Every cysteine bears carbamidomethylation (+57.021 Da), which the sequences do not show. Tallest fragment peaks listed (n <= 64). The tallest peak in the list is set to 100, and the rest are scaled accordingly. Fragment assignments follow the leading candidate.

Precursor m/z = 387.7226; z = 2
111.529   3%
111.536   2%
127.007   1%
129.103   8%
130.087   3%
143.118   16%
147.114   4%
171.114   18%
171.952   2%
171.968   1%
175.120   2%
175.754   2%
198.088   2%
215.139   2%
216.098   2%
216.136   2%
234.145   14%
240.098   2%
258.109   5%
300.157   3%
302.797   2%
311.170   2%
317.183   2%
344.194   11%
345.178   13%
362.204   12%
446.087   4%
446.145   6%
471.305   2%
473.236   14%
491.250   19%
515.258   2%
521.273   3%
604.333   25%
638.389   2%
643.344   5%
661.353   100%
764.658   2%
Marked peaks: 147.114 -> y1, 234.145 -> y2, 362.204 -> y3, 491.250 -> y4, 604.333 -> y5, 661.353 -> y6, 171.114 -> b2, 129.103 -> y1-H2O, 130.087 -> y1-NH3, 216.136 -> y2-H2O, 344.194 -> y3-H2O, 345.178 -> y3-NH3, 473.236 -> y4-H2O, 643.344 -> y6-H2O, 143.118 -> a2, 198.088 -> QS-H2O internal, 216.098 -> QS internal, 240.098 -> EQ-H2O internal, 258.109 -> EQ internal, 300.157 -> GLE internal
Possible identities:
* LGLEQSK	0.99
Monoisotopic mass: 773.4283 Da | Error: +3.0 ppm | Organism: Homo sapiens | Precursor neutral mass: 773.431 Da

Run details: The sample material stems from Homo sapiens. Protease used: trypsin. Fragmentation used: HCD.